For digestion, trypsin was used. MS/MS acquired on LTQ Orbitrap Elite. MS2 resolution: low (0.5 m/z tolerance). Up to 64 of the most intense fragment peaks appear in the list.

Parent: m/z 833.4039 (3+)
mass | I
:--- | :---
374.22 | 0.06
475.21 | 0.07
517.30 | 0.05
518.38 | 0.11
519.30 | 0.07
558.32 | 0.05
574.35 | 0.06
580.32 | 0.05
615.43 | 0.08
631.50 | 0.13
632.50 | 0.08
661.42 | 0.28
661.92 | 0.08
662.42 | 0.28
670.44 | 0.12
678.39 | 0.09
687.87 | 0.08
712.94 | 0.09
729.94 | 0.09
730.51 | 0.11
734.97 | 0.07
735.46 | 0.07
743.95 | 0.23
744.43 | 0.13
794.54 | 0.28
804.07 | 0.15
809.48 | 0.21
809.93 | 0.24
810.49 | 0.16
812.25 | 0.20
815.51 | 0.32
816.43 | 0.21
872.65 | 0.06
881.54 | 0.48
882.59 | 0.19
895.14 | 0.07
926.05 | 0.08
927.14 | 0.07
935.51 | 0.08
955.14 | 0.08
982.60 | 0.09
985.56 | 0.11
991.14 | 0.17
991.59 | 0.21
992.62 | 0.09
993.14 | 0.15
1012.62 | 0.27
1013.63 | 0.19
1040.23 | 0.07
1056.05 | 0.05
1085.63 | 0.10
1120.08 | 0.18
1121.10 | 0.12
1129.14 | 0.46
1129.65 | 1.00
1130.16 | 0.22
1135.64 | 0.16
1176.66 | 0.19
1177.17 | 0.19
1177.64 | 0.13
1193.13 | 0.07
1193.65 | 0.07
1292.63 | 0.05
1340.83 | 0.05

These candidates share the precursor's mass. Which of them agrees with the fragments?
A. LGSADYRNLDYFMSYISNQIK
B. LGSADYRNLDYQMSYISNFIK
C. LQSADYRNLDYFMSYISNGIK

Answer: C (LQSADYRNLDYFMSYISNGIK).

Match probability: 0.99
Peaks accounted for: 518.38 y5, 631.50 y6, 661.42 b6-NH3 or b11-H2O²⁺, 670.44 b11²⁺, 678.39 b6, 734.97 b12-H2O²⁺, 743.95 b12²⁺, 794.54 y7, 809.48 b13²⁺, 881.54 y8, 882.59 y8 iso1, 991.14 b16²⁺, 1012.62 y9, 1013.63 y9 iso1, 1085.63 y18²⁺, 1120.08 b19²⁺ or y19-H2O²⁺, 1129.14 y19²⁺, 1176.66 b10 or b20²⁺, 1193.13 y20²⁺